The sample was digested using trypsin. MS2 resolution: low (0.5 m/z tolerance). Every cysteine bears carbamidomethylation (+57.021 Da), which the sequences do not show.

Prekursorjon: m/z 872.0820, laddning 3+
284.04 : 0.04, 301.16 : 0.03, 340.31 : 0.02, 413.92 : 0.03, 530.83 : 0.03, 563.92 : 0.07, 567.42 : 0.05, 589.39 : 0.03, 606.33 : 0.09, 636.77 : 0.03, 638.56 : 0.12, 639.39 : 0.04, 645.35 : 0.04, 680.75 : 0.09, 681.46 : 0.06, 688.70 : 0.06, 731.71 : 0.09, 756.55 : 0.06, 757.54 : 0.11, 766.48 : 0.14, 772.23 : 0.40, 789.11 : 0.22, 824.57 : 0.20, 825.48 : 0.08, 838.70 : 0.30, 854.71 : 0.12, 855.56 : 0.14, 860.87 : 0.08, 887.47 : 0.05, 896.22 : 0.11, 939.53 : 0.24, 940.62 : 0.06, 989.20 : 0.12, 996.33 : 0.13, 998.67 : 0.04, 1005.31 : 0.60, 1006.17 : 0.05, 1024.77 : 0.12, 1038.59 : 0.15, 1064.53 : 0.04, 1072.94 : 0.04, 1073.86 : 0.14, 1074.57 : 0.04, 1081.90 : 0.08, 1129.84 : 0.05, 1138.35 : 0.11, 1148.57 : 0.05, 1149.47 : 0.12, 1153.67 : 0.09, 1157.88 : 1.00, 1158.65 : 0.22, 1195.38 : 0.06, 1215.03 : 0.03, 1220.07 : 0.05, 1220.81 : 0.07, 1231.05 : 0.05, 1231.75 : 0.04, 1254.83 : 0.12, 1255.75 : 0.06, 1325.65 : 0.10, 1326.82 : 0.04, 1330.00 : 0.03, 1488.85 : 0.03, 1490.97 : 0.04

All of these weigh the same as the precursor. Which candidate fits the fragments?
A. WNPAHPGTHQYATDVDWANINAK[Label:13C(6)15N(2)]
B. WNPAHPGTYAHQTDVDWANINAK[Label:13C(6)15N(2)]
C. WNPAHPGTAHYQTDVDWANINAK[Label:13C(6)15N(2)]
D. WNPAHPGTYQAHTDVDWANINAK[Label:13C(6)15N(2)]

Select A (WNPAHPGTHQYATDVDWANINAK[Label:13C(6)15N(2)]). Match counts for b and y ions: 31 for A, 26 for B, 26 for C and 26 for D.

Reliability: 99%
Peak annotations: 301.16 b2; 340.31 y3; 563.92 b10^2; 567.42 y5; 589.39 b5-NH3; 606.33 b5; 638.56 y6; 639.39 y6 13C; 645.35 b11^2; 680.75 b12^2; 731.71 b13^2; 772.23 y21^3; 789.11 b14^2; 824.57 y7; 825.48 y7 13C; 838.70 b15^2; 896.22 b16^2; 939.53 y8; 940.62 y8 13C; 989.20 b17^2; 998.67 b9; 1005.31 y18^2; 1024.77 b18^2; 1038.59 y9; 1064.53 y19-H2O^2; 1073.86 y19^2; 1138.35 b20^2; 1148.57 y21-H2O^2; 1153.67 y10; 1157.88 y21^2; 1195.38 b21^2; 1254.83 y11; 1255.75 y11 13C; 1325.65 y12; 1326.82 y12 13C; 1488.85 y13